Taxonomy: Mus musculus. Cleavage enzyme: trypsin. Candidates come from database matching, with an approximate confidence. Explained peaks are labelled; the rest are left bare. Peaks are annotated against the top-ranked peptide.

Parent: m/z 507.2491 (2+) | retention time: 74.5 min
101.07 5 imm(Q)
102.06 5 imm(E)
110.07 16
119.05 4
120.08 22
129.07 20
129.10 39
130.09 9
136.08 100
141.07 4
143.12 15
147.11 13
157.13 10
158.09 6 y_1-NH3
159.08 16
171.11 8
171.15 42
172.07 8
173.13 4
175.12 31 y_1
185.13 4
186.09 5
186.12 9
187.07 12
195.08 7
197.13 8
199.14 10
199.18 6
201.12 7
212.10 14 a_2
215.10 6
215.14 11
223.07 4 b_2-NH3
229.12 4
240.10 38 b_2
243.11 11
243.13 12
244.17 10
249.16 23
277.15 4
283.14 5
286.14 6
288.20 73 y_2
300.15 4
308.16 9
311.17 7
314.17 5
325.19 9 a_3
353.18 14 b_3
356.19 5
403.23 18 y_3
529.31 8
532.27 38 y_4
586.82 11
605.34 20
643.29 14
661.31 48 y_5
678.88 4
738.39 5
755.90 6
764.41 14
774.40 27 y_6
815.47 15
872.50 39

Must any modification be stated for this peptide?
Yes, report cyclisation to pyroglutamate on the N-terminus.

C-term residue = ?
Residue: arginine (R).

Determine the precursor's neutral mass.
It comes to 1012.484 Da, via (m/z − 1.00728) × 2.

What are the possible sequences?
(-17.03)-QQLEEDLR (confident)

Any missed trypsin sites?
None were missed.